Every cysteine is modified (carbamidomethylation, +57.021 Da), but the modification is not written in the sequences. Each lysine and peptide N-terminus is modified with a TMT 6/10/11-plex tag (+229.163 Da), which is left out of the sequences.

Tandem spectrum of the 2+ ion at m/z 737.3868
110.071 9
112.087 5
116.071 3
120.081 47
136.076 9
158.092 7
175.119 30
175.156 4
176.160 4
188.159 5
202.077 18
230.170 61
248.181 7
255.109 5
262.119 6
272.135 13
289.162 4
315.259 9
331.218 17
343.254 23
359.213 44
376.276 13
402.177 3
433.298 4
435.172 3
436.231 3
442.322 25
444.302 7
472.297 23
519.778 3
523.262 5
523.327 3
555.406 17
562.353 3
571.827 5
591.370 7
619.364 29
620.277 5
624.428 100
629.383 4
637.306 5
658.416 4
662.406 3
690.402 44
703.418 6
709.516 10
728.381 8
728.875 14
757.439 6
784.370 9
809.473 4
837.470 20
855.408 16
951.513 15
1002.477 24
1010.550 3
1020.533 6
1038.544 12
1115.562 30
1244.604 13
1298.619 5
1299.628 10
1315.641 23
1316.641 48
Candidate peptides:
1) ELFAFNSFNR, very strong
Modifications: only the fixed ones
Formula: C66[13C]4H101N16[15N]O18
Error: -1.7 ppm
Matched intensity: 57%
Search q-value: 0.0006
Residues the ladder does not order: none
Fragment assignments:
175.12	y1
289.16	y2
436.23	y3
523.26	y4
637.31	y5
784.37	y6
855.41	y7
1002.48	y8
1115.56	y9
359.21	b1
472.30	b2
619.36	b3
690.40	b4
837.47	b5
951.51	b6
1038.54	b7
158.09	y1-NH3
272.14	y2-NH3
620.28	y5-NH3
1020.53	b7-H2O
331.22	a1
444.30	a2
591.37	a3
662.41	a4
809.47	a5
1010.55	a7
728.38	precursor-H2O++
728.88	precursor-NH3++
262.12	FN internal
112.09	immonium R-NH3
120.08	immonium F
230.17	cleaved tag

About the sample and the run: The biological source of the sample is Chryseobacterium sp. P567. Experimental condition: strain: WX1; material: cells; time: 24 h; medium: doxycycline degradation medium. Protein cleavage by trypsin. Tandem mass spectra were obtained on Orbitrap Exploris 480 by means of HCD fragmentation.